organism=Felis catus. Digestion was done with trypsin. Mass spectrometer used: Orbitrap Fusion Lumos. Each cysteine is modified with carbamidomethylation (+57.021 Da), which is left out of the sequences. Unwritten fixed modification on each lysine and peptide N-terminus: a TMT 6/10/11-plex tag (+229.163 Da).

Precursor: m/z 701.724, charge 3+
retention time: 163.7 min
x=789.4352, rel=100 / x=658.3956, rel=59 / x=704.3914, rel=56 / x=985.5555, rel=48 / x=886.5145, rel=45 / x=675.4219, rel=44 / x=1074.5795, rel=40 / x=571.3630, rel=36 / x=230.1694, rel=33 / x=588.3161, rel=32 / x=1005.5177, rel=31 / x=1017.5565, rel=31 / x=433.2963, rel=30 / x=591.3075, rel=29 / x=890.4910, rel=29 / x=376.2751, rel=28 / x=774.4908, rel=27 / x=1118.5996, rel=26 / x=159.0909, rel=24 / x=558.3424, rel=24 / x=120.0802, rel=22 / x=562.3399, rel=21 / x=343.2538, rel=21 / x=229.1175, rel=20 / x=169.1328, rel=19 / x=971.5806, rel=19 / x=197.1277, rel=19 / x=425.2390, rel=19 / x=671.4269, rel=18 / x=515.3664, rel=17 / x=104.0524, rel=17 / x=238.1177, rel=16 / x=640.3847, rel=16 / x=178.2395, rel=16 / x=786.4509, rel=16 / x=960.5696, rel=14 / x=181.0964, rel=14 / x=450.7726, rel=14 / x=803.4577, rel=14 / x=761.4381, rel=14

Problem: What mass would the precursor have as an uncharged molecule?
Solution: Subtract 1.00728 from the m/z and multiply the result by 3: 2102.150 Da.

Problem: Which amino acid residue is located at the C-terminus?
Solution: Residue: arginine (R).

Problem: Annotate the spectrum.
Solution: 591.3075 y_5; 704.3914 y_6 +L; 803.4577 y_7 +V; 890.4910 y_8 +S; 1005.5177 y_9 +D; 1118.5996 y_10 +L; 343.2538 b_1 +L; 571.3630 b_3 +LD; 658.3956 b_4 +S; 789.4352 b_5 +M; 985.5555 b_7 +PV; 640.3847 b_4-H2O; 761.4381 a_5; 169.1328 PV-CO internal; 197.1277 PV internal; 229.1175 LD internal; 425.2390 PVLD internal; 104.0524 imm(M); 230.1694 cleaved tag

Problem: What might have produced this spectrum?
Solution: LLDSMPVLDSVLSESLR
How sure: 0.99

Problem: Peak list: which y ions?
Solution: y5, y6, y7, y8, y9 and y10.

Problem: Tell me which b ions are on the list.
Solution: b1, b3, b4, b5 and b7.